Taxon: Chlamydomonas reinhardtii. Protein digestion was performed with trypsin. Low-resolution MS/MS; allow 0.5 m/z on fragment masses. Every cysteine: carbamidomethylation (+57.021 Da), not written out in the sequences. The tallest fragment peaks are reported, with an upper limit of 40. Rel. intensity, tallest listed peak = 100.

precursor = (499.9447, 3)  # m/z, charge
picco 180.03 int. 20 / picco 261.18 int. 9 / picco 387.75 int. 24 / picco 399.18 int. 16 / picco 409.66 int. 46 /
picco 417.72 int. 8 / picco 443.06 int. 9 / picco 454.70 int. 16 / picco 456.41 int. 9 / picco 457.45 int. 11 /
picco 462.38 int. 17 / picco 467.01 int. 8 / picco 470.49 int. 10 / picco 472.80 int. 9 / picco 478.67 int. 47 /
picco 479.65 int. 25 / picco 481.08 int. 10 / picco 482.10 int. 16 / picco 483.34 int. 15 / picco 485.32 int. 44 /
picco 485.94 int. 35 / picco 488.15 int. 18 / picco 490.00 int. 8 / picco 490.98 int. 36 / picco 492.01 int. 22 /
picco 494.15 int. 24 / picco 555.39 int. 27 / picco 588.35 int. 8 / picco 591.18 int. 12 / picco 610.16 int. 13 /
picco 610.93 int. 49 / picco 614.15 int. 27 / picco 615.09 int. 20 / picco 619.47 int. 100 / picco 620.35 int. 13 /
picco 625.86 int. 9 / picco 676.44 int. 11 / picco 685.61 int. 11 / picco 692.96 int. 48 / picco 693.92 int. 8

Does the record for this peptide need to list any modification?
Yes. Present: oxidation on M2.

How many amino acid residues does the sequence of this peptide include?
13 residues in total.

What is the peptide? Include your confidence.
* IM[+15.9949]QISAHLAQNKK (confidence 0.99)

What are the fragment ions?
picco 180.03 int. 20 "unknown" / picco 261.18 int. 9 "b2" / picco 387.75 int. 24 "unknown" / picco 399.18 int. 16 "b7²⁺" / picco 409.66 int. 46 "unknown" /
picco 417.72 int. 8 "unknown" / picco 443.06 int. 9 "unknown" / picco 454.70 int. 16 "unknown" / picco 456.41 int. 9 "unknown" / picco 457.45 int. 11 "unknown" /
picco 462.38 int. 17 "unknown" / picco 467.01 int. 8 "unknown" / picco 470.49 int. 10 "unknown" / picco 472.80 int. 9 "unknown" / picco 478.67 int. 47 "unknown" /
picco 479.65 int. 25 "unknown" / picco 481.08 int. 10 "unknown" / picco 482.10 int. 16 "unknown" / picco 483.34 int. 15 "unknown" / picco 485.32 int. 44 "b4-NH3" /
picco 485.94 int. 35 "unknown" / picco 488.15 int. 18 "unknown" / picco 490.00 int. 8 "y9-H2O²⁺" / picco 490.98 int. 36 "unknown" / picco 492.01 int. 22 "unknown" /
picco 494.15 int. 24 "parent-H2O³⁺" / picco 555.39 int. 27 "y10²⁺ or b10²⁺" / picco 588.35 int. 8 "y5" / picco 591.18 int. 12 "unknown" / picco 610.16 int. 13 "unknown" /
picco 610.93 int. 49 "unknown" / picco 614.15 int. 27 "unknown" / picco 615.09 int. 20 "unknown" / picco 619.47 int. 100 "y11²⁺" / picco 620.35 int. 13 "unknown" /
picco 625.86 int. 9 "unknown" / picco 676.44 int. 11 "b12²⁺" / picco 685.61 int. 11 "unknown" / picco 692.96 int. 48 "y12²⁺" / picco 693.92 int. 8 "unknown"

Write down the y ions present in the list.
y5, y11 and y12.